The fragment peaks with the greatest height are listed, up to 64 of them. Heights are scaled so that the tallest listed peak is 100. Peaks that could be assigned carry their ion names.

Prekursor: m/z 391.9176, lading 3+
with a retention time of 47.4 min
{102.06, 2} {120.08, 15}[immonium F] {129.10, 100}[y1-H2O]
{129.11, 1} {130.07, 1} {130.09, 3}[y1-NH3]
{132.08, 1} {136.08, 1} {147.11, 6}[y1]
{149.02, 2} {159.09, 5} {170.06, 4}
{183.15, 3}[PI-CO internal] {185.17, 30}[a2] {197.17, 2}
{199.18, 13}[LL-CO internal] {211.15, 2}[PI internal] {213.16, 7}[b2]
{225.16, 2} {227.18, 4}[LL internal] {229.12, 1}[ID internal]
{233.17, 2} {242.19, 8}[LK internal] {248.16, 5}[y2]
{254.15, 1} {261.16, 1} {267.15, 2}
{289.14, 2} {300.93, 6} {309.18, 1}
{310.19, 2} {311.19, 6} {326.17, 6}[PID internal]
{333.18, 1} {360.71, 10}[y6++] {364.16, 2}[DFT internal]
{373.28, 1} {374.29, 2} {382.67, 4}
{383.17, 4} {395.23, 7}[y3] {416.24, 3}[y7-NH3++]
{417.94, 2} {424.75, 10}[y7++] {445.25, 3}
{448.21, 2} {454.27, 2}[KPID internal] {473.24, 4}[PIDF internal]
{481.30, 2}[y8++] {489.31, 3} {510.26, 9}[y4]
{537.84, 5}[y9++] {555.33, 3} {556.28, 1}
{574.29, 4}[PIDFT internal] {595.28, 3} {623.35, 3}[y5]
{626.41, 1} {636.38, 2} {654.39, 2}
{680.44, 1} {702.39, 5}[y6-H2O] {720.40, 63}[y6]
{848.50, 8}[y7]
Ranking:
1. VLLKPIDFTK [99%]
Calculated monoisotopic mass: 1172.7169 Da; Mass error: +12.0 ppm; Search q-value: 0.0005; Protein match: Rhodanese-like domain-containing protein (KII88_07230, A0AB35G067); Residues: 34-43; Protein's organism: Leuconostoc gelidum; Peptide ends: one end was not made by the enzyme

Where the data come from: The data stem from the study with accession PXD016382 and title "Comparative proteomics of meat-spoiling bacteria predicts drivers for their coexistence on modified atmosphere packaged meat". The sample: material: bacterial cells; medium: meat simulation medium; time: exponential growth phase. Digestion enzyme: trypsin. Data were collected with HCD fragmentation on Q Exactive HF-X.